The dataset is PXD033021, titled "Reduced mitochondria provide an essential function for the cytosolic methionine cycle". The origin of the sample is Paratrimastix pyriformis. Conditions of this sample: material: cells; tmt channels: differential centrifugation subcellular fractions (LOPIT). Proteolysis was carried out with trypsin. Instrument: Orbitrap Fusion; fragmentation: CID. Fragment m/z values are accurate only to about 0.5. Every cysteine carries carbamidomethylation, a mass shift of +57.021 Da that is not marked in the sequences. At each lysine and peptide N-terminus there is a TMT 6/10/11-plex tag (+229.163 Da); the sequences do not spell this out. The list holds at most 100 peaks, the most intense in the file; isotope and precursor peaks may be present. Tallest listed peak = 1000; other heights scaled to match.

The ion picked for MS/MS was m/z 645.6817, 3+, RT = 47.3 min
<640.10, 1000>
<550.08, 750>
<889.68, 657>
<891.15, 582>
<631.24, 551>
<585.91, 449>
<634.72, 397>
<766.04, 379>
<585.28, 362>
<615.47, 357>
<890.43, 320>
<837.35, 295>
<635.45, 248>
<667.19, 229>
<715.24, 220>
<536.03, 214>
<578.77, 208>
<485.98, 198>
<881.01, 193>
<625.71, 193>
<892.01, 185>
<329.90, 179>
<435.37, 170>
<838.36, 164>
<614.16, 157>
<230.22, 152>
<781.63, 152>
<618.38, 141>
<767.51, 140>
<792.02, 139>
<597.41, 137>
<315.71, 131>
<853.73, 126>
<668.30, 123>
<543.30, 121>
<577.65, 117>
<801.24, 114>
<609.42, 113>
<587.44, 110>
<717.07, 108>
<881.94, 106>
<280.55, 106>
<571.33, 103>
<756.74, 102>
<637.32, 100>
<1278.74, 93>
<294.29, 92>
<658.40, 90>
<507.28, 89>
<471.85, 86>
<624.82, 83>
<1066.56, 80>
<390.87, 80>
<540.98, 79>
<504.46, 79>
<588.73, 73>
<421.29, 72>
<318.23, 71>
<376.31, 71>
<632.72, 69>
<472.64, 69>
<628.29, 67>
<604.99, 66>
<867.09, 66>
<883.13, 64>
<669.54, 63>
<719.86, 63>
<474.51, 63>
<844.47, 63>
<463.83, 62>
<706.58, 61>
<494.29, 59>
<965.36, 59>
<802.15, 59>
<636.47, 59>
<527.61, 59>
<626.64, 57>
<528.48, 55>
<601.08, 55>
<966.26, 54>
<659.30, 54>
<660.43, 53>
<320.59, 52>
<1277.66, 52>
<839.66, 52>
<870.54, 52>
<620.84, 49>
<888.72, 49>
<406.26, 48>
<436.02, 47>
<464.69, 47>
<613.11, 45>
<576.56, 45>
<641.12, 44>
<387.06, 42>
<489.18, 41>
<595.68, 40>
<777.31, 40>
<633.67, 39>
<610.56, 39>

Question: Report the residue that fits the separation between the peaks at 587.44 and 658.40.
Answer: The residue mass of alanine (A) is 71.04, which matches the gap of 70.96.

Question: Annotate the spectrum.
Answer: 406.26 (y_3) | 507.28 (y_4) | 667.19 (y_5) | 837.35 (y_7) | 965.36 (y_8) | 1066.56 (y_9) | 1277.66 (y_11) | 587.44 (b_1) | 294.29 (b_1++) | 658.40 (b_2) | 329.90 (b_2++) | 435.37 (b_4++) | 485.98 (b_5++) | 550.08 (b_6++) | 585.28 (b_7++) | 634.72 (b_8++) | 715.24 (b_9++) | 801.24 (b_11++) | 881.01 (b_12++) | 489.18 (y_4-H2O) | 792.02 (b_11-H2O++) | 668.30 (y_5 isotope) | 838.36 (y_7 isotope)

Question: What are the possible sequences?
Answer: KAPNTQAVCTACR
Conf.: very strong
Could also be: -

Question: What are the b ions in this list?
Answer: b1, b2, b4, b5, b6, b7, b8, b9, b11 and b12.

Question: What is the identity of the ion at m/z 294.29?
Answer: At m/z 294.29 the ion is b_1++, which denotes the first residue (K), charge 2+.